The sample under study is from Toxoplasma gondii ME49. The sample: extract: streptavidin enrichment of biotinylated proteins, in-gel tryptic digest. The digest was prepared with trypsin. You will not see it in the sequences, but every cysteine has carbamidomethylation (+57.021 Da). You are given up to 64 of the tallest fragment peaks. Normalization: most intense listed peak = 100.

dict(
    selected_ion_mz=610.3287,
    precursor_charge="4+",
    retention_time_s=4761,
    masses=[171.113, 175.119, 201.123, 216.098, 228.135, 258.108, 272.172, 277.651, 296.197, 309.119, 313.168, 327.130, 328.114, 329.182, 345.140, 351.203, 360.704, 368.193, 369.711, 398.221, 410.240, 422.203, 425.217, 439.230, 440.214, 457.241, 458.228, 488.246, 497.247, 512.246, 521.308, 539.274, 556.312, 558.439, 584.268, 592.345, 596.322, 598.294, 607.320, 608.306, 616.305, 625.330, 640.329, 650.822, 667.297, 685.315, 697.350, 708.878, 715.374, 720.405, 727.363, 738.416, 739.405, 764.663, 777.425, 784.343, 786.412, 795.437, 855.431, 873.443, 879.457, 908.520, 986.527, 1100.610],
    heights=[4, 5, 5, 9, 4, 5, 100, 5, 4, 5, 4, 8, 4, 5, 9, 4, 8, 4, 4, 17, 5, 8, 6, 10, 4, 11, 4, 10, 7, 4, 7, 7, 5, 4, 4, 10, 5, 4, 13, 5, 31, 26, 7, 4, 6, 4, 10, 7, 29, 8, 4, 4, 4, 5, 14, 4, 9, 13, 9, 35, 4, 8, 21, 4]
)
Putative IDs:
1) QGASLPALGLSQESILSAVQTDPR	secure
Elemental formula: C104H176N30O37; Calculated mass: 2437.2813 Da; Share of listed intensity explained: 69%; Cleavages seen: 13 of 23; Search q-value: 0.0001; Organism: Toxoplasma gondii; Observed mass: 2437.286 Da; Residues the ladder does not order: Q1-L5, P6-A7, S11-I15, T21-D22
Fragment annotation: LG internal = 171.113; y1 = 175.119; SL internal = 201.123; SQ internal = 216.098; VQ internal = 228.135; QE internal = 258.108; y2 = 272.172; b4-NH3 = 327.130; LSQ internal = 329.182; SQE internal = 345.140; b5-H2O = 439.230; b5-NH3 = 440.214; b5 = 457.241; LSQE internal = 458.228; y4 = 488.246; y5-H2O = 598.294; b7-H2O = 607.320; b7-NH3 = 608.306; y5 = 616.305; b7 = 625.330; y6 = 715.374; b8-H2O = 720.405; b8 = 738.416; b9-H2O = 777.425; y7 = 786.412; b9 = 795.437; y8-H2O = 855.431; y8 = 873.443; b10 = 908.520; y9 = 986.527